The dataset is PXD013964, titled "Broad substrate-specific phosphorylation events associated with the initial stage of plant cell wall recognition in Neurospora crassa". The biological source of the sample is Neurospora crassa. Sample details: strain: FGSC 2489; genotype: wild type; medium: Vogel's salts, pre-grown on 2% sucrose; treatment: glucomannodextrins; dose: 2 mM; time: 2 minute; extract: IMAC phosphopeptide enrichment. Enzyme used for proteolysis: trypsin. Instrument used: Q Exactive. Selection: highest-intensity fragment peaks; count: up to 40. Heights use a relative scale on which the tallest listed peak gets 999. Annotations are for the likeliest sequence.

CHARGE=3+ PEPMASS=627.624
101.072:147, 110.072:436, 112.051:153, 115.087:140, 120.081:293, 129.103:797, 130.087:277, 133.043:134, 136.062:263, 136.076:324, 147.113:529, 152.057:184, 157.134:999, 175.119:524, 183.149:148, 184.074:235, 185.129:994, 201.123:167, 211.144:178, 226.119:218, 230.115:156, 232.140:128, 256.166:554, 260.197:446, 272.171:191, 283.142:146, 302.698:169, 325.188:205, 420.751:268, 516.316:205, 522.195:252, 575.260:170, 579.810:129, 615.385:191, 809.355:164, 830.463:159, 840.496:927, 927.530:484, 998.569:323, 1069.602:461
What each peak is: 147.11 y1+ +K, 260.20 y2+ +I, 522.20 b5+, 129.10 y1-H2O+, 130.09 y1-NH3+, 101.07 Q immonium, 110.07 H immonium
Top candidate: (pyro)-QGTHDVHGS(ph)PLKADDIK
Conf.: 60%
Not ruled out: another sequence or form (40%)